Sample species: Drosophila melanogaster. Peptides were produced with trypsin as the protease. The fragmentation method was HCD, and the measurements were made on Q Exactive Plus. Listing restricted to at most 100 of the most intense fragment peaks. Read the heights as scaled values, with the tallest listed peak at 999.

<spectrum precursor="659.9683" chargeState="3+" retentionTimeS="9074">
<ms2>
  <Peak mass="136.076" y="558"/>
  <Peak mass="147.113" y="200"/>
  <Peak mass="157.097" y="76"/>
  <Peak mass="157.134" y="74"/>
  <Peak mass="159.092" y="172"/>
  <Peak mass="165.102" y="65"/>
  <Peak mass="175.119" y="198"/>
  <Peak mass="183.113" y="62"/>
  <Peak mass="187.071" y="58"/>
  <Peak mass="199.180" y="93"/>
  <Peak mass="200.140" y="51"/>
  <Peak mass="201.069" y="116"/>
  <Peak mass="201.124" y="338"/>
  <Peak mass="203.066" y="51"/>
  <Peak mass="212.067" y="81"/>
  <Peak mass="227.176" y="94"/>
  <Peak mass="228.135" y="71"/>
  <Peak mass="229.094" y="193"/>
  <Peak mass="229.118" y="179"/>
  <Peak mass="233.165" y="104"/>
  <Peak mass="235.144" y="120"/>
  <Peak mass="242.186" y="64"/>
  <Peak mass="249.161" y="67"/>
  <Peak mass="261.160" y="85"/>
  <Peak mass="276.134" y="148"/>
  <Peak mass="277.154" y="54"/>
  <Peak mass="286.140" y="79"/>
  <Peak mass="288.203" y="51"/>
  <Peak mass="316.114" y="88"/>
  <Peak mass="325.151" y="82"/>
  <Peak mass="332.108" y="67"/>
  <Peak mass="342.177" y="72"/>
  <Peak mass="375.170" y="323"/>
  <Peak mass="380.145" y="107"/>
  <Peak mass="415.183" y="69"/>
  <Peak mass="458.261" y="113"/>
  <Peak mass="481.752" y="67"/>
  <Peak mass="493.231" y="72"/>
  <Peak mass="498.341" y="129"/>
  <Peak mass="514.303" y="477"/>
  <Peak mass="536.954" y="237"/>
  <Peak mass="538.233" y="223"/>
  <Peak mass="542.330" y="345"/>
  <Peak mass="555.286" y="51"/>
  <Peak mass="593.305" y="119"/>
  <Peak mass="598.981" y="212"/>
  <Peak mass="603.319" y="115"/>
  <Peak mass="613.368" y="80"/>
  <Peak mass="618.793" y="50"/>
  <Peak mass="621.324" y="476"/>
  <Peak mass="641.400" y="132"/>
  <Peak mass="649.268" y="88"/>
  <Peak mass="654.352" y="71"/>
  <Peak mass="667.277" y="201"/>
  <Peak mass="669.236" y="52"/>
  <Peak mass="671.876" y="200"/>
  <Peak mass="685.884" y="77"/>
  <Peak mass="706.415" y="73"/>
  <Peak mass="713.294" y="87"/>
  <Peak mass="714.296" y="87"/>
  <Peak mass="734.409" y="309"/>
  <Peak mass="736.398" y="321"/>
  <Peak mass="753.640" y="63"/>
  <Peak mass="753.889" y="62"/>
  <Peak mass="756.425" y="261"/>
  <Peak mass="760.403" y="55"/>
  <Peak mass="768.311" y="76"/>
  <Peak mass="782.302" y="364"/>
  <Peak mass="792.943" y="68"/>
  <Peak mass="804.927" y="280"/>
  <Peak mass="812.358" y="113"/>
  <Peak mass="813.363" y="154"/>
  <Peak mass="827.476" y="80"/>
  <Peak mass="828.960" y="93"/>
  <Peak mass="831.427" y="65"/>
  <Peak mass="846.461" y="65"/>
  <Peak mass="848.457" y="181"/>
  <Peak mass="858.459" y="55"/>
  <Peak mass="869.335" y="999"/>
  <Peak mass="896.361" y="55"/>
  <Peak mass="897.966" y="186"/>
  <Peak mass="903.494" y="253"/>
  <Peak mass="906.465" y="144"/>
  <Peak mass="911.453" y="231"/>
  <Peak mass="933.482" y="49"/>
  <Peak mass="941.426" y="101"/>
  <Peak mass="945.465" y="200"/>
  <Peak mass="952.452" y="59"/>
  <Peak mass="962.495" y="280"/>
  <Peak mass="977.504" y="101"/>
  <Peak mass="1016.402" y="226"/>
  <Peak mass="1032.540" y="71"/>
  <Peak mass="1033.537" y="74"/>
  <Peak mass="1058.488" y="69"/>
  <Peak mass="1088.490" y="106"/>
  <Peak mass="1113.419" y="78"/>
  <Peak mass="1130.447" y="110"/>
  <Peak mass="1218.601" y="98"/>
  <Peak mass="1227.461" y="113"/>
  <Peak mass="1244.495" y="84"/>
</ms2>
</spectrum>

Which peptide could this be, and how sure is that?
KLSEYINNFSDEYC(nem)K 99%

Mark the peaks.
Imm-Y 136.08
y1+ 147.11
b2+ 242.19
internal SDE 332.11
internal INN 342.18
y2+ 375.17
internal SEY 380.15
b4+ 458.26
b8++ 481.75
internal LSEY 493.23
y3+ 538.23
b9++ 555.29
b5-H2O+ 603.32
b5+ 621.32
y4-H2O+ 649.27
y4+ 667.28
a6+ 706.42
b6+ 734.41
y5+ 782.30
b7-NH3+ 831.43
b7+ 848.46
y6+ 869.34
b8-NH3+ 945.47
b8+ 962.50
y7+ 1016.40
y8-NH3+ 1113.42
y8+ 1130.45
y9-NH3+ 1227.46
y9+ 1244.50

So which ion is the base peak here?
mz=869.335; ion=y6+; description=the last 6 residues (SDEYCK), charge 1+

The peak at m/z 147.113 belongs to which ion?
Identity of m/z 147.113: y1+ - the last residue (K), charge 1+.

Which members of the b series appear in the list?
b2, b4, b5, b6, b7, b8 and b9.

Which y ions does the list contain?
y1, y2, y3, y4, y5, y6, y7, y8 and y9.